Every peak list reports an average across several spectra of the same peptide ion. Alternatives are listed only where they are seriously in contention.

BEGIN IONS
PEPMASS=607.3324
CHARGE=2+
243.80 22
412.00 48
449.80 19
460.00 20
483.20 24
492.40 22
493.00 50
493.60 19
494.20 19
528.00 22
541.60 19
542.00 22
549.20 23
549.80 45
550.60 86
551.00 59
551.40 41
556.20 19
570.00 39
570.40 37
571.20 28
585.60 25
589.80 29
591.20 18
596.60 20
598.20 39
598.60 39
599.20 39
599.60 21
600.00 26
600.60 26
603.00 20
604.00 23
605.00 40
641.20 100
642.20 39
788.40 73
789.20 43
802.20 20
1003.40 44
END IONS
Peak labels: y4 = 412.00, y9-H2O(2+) = 449.80, y5 = 483.20, y11(2+) = 550.60, b5-NH3 = 556.20, y6 = 570.00, p-H2O(2+) = 598.60, y7 = 641.20, y7 isotope = 642.20, y8 = 788.40, b8 = 802.20, y10 = 1003.40
Peptide: LPSQFASAPAPK, 99%
Formula: C56H88N14O16
Theoretical neutral mass: 1212.6503 Da
Intensity explained: 40%
Order taken from the database: S3-Q4, P9-K12

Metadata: Species: Danio rerio. Fragmentation mode: CID. Fragment m/z values are accurate only to about 0.5.